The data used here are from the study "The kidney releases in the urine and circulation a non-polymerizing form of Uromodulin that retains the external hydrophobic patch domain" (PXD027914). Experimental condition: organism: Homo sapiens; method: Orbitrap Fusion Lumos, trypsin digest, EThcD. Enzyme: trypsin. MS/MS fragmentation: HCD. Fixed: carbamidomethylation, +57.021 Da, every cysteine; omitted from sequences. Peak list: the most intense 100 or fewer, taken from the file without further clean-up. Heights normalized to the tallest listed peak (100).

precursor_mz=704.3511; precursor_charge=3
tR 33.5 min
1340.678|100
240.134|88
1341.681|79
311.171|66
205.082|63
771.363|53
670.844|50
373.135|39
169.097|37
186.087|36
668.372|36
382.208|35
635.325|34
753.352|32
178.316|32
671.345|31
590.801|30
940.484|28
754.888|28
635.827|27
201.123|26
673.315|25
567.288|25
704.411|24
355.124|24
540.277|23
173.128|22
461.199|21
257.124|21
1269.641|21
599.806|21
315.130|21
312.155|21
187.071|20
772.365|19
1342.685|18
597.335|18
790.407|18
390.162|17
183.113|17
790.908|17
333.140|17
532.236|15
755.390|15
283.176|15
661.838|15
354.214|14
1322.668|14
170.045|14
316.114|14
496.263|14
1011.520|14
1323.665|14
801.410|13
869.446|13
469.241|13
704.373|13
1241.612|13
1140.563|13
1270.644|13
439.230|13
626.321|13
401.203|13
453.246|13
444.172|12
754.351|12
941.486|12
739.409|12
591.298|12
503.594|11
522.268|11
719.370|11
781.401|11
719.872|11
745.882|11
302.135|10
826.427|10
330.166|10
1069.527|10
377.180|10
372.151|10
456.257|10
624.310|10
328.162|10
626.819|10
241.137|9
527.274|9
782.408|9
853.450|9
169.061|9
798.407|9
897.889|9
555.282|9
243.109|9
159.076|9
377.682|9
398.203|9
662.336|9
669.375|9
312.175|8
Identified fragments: {"205.082": "y2 +GE", "333.140": "y3 +Q", "390.162": "y4 +G", "461.199": "y5 +A", "532.236": "y6 +A", "771.363": "y9 +PAA", "201.123": "b2 +VT", "330.166": "b3 +E", "401.203": "b4 +A", "673.315": "b7 +SNA", "801.410": "b8 +K", "599.806": "b13 2+", "1269.641": "b14 +A", "635.325": "b14 2+", "1340.678": "b15 +A", "670.844": "b15 2+", "719.370": "b16 2+ +P", "754.888": "b17 2+ +A", "790.407": "b18 2+ +A", "187.071": "y2-H2O", "315.130": "y3-H2O", "316.114": "y3-NH3", "372.151": "y4-H2O", "373.135": "y4-NH3", "444.172": "y5-NH3", "753.352": "y9-H2O", "183.113": "b2-H2O", "312.155": "b3-H2O", "555.282": "b12-H2O 2+", "590.801": "b13-H2O 2+", "626.321": "b14-H2O 2+", "1322.668": "b15-H2O", "661.838": "b15-H2O 2+", "745.882": "b17-H2O 2+", "781.401": "b18-H2O 2+", "173.128": "a2", "159.076": "int(AS)", "169.097": "int(PA)", "186.087": "int(NA)", "240.134": "int(AAP)", "243.109": "int(GQG)", "257.124": "int(AGQ)", "302.135": "int(TEA)", "311.171": "int(AAAP)", "328.162": "int(AAGQ)", "354.214": "int(KPAG)", "382.208": "int(PAAAA)", "398.203": "int(PAGTA)", "439.230": "int(PAAAAG)", "469.241": "int(PAGTAA)", "241.137": "int(AAP) isotope", "312.175": "int(AAAP) isotope", "591.298": "b13-H2O 2+ isotope", "626.819": "b14-H2O 2+ isotope", "635.827": "b14 2+ isotope", "662.336": "b15-H2O 2+ isotope", "671.345": "b15 2+ isotope", "719.872": "b16 2+ isotope", "754.351": "y9-H2O isotope", "755.390": "b17 2+ isotope", "772.365": "y9 isotope", "790.908": "b18 2+ isotope", "1270.644": "b14 isotope", "1323.665": "b15-H2O isotope", "1341.681": "b15 isotope", "1342.685": "b15 2nd isotope"}
Matches:
#1 VTEASNAKPAGTAAAPAAAAGQGE (very high)
Chemical formula: C87H143N27O34
Monoisotopic mass: 2110.0291 Da
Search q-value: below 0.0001
Observed mass: 2110.031 Da